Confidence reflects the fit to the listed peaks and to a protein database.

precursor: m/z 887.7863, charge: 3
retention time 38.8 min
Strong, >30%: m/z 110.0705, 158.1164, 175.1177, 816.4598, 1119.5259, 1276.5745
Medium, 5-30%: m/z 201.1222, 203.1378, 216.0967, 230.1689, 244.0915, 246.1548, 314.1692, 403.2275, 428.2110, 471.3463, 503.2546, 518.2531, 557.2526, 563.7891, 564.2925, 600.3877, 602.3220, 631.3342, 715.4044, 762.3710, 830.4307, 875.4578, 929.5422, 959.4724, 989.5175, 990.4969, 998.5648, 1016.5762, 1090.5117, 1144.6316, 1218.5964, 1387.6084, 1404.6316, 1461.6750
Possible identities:
- K[+229.1629]LETDISQIQGEMEDIVQEAR (confident)
Calculated monoisotopic mass: 2660.3530 Da; Error: -6.0 ppm; Cleavages seen: 16 of 20; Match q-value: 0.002; Order taken from the database: K1-L2, T4-D5, G11-E12, Q18-E19
Annotation:
y1 +R: 175.1177
y2 +A: 246.1548
y4 +QE: 503.2546
y5 +V: 602.3220
y6 +I: 715.4044
y7 +D: 830.4307
y8 +E: 959.4724
y9 +M: 1090.5117
y11 +GE: 1276.5745
y12 +Q: 1404.6316
b2 +K[+229.1629]L: 471.3463
b3 +E: 600.3877
b5 +TD: 816.4598
b6 +I: 929.5422
b7 +S: 1016.5762
b8 +Q: 1144.6316
y12-NH3: 1387.6084
b7-H2O: 998.5648
int IS: 201.1222
int SQ: 216.0967
int IQGE: 428.2110
whole tag: 230.1689

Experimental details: Proteins were proteolysed with trypsin. The technique used to fragment the peptides was HCD.